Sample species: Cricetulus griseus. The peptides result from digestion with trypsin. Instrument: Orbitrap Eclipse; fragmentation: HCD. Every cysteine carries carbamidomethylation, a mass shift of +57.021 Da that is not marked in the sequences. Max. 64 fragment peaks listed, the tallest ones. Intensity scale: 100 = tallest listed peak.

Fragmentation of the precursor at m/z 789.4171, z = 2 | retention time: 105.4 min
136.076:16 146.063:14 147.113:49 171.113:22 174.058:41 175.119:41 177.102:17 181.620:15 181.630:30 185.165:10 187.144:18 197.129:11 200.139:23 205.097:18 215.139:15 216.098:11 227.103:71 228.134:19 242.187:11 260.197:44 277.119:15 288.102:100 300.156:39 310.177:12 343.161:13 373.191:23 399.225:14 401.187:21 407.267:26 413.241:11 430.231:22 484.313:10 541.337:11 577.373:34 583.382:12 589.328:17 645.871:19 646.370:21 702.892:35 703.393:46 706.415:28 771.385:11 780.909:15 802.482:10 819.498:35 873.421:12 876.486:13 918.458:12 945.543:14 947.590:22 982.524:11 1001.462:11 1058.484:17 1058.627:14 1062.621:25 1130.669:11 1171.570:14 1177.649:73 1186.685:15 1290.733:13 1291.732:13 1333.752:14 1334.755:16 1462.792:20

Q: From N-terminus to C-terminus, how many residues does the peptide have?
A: 13 residues in total.

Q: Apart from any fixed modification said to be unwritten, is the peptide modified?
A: Modified: yes (acetylation on the N-terminus).

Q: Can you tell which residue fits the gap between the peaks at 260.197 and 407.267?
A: gap=147.070; residue=phenylalanine (F); residue mass=147.068

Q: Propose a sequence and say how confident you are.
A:
1) (+42.01)-MNIDDKLEGLFLK: 0.99

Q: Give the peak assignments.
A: 146.063: a1, 147.113: y1, 171.113: internal-GL, 174.058: b1, 200.139: internal-NI-28, 228.134: internal-NI, 260.197: y2, 288.102: b2, 300.156: internal-LEG, 343.161: internal-NID, 373.191: a3, 401.187: b3, 407.267: y3, 413.241: internal-LEGL, 577.373: y5, 589.328: y10^2+, 645.871: y11^2+, 646.370: y11^2+ iso1, 702.892: y12^2+, 703.393: y12^2+ iso1, 706.415: y6, 780.909: parent-17^2+, 819.498: y7, 947.590: y8, 1001.462: b8, 1058.484: b9, 1062.621: y9, 1171.570: b10, 1177.649: y10, 1290.733: y11, 1291.732: y11 iso1
Likely interfering peptide: LKEIVTNFLAGFEP (2+, m/z 789.43): 242.187: b2, 484.313: b4, 583.382: b5, 945.543: b8, 1058.627: b9, 1186.685: b11, 1333.752: b12, 1462.792: b13